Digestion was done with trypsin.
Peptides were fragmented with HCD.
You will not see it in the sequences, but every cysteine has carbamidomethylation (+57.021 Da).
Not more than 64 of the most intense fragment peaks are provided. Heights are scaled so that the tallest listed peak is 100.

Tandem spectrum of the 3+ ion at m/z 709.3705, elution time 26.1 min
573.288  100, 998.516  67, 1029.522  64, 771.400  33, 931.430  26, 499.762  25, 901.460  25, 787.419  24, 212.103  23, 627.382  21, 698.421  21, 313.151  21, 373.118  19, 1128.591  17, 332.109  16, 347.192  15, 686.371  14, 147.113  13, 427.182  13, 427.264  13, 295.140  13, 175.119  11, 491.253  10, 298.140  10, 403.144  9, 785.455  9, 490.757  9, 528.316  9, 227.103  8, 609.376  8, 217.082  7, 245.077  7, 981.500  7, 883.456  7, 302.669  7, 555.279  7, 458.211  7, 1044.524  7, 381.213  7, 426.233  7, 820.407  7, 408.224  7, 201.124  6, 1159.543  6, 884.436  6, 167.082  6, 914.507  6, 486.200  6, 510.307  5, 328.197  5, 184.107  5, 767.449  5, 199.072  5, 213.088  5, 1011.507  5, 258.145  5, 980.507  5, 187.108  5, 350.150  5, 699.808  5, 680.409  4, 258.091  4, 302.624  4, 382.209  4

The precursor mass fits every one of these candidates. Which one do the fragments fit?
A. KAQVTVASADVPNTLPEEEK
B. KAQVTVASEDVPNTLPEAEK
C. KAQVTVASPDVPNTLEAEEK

B: KAQVTVASEDVPNTLPEAEK.

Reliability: 99%
Peak labels:
147.11 → y1+
184.11 → int PN-CO
199.07 → int SE-H2O
201.12 → int VT
212.10 → int PN
217.08 → int SE
227.10 → int PE
245.08 → int ED
258.15 → y2-H2O+
295.14 → int PNT-H2O
298.14 → int PEA
313.15 → int PNT
328.20 → b3+
332.11 → int SED
347.19 → y3+
403.14 → int ASED
426.23 → int PNTL
427.18 → int PEAE
427.26 → b4+
490.76 → y9-H2O++
491.25 → y9-NH3++
499.76 → y9++
510.31 → b5-H2O+
528.32 → b5+
555.28 → y5-H2O+
573.29 → y5+
609.38 → b6-H2O+
627.38 → b6+
680.41 → b7-H2O+
686.37 → y6+
698.42 → b7+
767.45 → b8-H2O+
785.46 → b8+
787.42 → y7+
883.46 → y8-H2O+
884.44 → y8-NH3+
901.46 → y8+
980.51 → y9-H2O+
998.52 → y9+
1011.51 → b10-H2O+
1029.52 → b10+
1128.59 → b11+